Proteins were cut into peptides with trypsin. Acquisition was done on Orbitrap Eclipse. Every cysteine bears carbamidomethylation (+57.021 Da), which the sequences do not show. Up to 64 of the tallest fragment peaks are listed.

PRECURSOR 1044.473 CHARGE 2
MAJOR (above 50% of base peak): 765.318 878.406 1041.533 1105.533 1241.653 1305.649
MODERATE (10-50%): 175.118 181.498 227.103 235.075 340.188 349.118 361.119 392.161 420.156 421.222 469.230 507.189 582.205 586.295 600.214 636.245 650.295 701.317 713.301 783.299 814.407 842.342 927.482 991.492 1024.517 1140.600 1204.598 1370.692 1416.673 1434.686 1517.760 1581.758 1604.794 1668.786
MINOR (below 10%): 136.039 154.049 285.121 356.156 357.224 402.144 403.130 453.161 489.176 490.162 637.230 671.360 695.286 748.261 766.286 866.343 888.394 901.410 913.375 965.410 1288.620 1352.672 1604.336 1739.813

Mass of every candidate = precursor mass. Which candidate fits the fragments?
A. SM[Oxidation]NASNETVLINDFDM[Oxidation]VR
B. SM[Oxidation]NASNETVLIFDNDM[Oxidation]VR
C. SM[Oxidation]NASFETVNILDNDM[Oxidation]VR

Answer C: SM[Oxidation]NASFETVNILDNDM[Oxidation]VR.

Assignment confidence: firm
Fragment assignments: 175.118 y1, 421.222 y3, 650.295 y5, 765.318 y6, 878.406 y7, 991.492 y8, 1105.533 y9, 1204.598 y10, 1305.649 y11, 1434.686 y12, 1581.758 y13, 1668.786 y14, 1739.813 y15, 235.075 b2, 349.118 b3, 420.156 b4, 507.189 b5, 783.299 b7, 357.224 y3-CH4SO, 586.295 y5-CH4SO, 701.317 y6-CH4SO, 814.407 y7-CH4SO, 1041.533 y9-CH4SO, 1140.600 y10-CH4SO, 1241.653 y11-CH4SO, 1288.620 y11-NH3, 1370.692 y12-CH4SO, 1416.673 y12-H2O, 1517.760 y13-CH4SO, 1604.794 y14-CH4SO, 285.121 b3-CH4SO, 356.156 b4-CH4SO, 402.144 b4-H2O, 403.130 b4-NH3, 489.176 b5-H2O, 490.162 b5-NH3, 636.245 b6-H2O, 637.230 b6-NH3, 866.343 b8-H2O, 965.410 b9-H2O, 392.161 a4